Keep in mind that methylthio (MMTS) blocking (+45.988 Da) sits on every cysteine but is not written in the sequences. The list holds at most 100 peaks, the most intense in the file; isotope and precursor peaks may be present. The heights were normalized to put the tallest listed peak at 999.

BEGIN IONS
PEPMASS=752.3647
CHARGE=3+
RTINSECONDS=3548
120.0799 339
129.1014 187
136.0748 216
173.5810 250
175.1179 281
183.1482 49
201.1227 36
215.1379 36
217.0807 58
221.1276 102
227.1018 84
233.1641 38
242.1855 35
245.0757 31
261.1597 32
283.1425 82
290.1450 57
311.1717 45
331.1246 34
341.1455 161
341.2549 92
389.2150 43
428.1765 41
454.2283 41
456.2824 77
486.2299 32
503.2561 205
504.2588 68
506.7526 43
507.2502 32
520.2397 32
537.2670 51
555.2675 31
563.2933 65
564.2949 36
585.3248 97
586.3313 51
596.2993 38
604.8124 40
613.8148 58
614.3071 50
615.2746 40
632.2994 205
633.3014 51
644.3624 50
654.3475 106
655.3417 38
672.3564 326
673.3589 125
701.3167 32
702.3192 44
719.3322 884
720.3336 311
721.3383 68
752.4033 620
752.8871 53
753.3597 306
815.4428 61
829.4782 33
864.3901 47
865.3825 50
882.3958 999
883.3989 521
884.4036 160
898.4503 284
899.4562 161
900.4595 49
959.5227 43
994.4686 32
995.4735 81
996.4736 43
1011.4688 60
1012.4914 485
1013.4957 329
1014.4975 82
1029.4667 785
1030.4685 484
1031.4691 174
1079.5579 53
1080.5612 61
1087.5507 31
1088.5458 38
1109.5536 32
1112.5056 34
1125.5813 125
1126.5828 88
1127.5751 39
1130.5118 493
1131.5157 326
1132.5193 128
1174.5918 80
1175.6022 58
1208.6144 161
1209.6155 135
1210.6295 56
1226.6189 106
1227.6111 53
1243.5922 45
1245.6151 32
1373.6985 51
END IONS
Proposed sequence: KLVDESPENLTFYSENVDR (confidence 0.99)
Modifications: none; Calculated monoisotopic mass: 2254.0754 Da; Error: -1.4 ppm; Cleavages seen: 16 of 18; Protein match: Odorant-binding protein 1a (Obp1a, Q9D3H2); Protein positions: 96-114; Cleavage: one end was not made by the enzyme
Identified fragments:
882.40 y(7)
719.33 y(6)
1029.47 y(8)
883.40 y(7) isotope
1130.51 y(9)
1012.49 b(9)
1030.47 y(8) isotope
120.08 imm. F
1013.50 b(9) isotope
672.36 b(6)
1131.52 y(9) isotope
720.33 y(6) isotope
898.45 b(8)
175.12 y(1)
136.07 imm. Y
503.26 y(4)
632.30 y(5)
1031.47 y(8) 2nd isotope
341.15 PEN internal
1208.61 b(11)-H2O
899.46 b(8) isotope
884.40 y(7) 2nd isotope
1209.62 b(11)-H2O isotope
1132.52 y(9) 2nd isotope
673.36 b(6) isotope
1125.58 b(10)
1226.62 b(11)
654.35 b(6)-H2O
585.32 b(5)
341.25 b(3)
1126.58 b(10) isotope
227.10 PE internal
1014.50 b(9) 2nd isotope
995.47 b(9)-NH3
456.28 b(4)
504.26 y(4) isotope
721.34 y(6) 2nd isotope
563.29 b(10)++
217.08 ES internal
613.81 b(11)++
290.15 y(2)
1210.63 b(11)-H2O 2nd isotope
633.30 y(5) isotope
586.33 b(5) isotope
1373.70 b(12)
644.36 a(6)
900.46 b(8) 2nd isotope
864.39 y(7)-H2O
1243.59 y(10)
389.22 y(3)
506.75 b(9)++
996.47 b(9)-NH3 isotope
428.18 SPEN internal
454.23 PENL internal
604.81 b(11)-H2O++
615.27 y(5)-NH3
215.14 LT internal
242.19 b(2)
1112.51 y(9)-H2O
331.12 SEN internal
507.25 b(9)++ isotope
486.23 y(4)-NH3
701.32 y(6)-H2O
245.08 DE internal

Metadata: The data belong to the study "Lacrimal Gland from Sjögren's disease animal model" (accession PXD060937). The biological source of the sample is Mus musculus. Conditions of this sample: material: lacrimal gland; strain: BALB/c; health: healthy control; time: 38 weeks of age; extract: urea lysate, S-Trap tryptic digest. The proteins underwent trypsin digestion. Which instrument and fragmentation? Orbitrap Fusion ETD and HCD.